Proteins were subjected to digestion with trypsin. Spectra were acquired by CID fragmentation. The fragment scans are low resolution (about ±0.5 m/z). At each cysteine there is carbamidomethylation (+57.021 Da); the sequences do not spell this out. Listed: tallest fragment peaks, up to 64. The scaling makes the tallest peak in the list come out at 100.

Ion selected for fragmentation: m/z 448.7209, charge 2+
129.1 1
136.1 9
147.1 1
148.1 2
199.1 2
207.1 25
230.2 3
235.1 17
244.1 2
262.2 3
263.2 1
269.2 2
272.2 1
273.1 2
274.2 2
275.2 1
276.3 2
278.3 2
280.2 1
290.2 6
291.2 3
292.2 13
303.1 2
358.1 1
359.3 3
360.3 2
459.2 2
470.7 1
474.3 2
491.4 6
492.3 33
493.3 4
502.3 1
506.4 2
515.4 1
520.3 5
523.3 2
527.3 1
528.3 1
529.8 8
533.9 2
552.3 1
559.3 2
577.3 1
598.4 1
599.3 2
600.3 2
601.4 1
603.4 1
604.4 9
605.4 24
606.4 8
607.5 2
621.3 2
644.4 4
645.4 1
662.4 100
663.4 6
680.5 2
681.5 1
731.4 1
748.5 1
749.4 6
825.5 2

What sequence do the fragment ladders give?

With a charge of 2+, the precursor at m/z 448.7209 amounts to 895.427 Da as a neutral molecule.

y series, read from the C-terminus, beginning at water plus a proton (19.018):
y1 148.1: +129.1 = E
y2 276.3: +128.2 = K/Q
y4 492.3: +216.0 = a gap (could be D + T, or E + S, in either order)
y5 605.4: +113.1 = L/I
y6 662.4: +57.0 = G
From the last y ion up to MH+: 234.0 = a gap (could be A + Y, or F + S, or H + P, or M(+15.99) + S, in either order)

The b-ion series, read from the N-terminus, with a start of 1.007 (one proton):
b2 235.1: +234.1 = a gap (could be A + Y, or F + S, or H + P, or M(+15.99) + S, in either order)
b3 292.2: +57.1 = G
b5 520.3: +228.1 = a gap (could be D + L/I, or E + V, or M + P, or N + N, in either order)
b7 749.4: +229.1 = a gap (could be D + N, or K/Q + T, in either order)
Between the last b ion and the whole peptide (MH+ - H2O): 129.0 = E

Across the two ladders, b 520.3 to the complement of y 492.3: 115.2 = D
Across the two ladders, b 520.3 to the complement of y 276.3: 100.8 = T

The steps fix [234.1]GLDT(K/Q)E, where a mass stands for residues that they leave open. Each L may be isoleucine.

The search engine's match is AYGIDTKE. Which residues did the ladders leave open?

Gap 234.1 -> AY (234.100)
Its calculated mass is 895.429 Da, and the precursor gives 895.427.

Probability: 0.99
Explained peaks: 136.1 (Imm-Y), 148.1 (y1), 207.1 (a2), 235.1 (b2), 276.3 (y2), 292.2 (b3), 359.3 (y3-H2O), 492.3 (y4), 493.3 (y4 isotope), 520.3 (b5), 605.4 (y5), 606.4 (y5 isotope), 644.4 (y6-H2O), 645.4 (y6-H2O isotope), 662.4 (y6), 663.4 (y6 isotope), 749.4 (b7)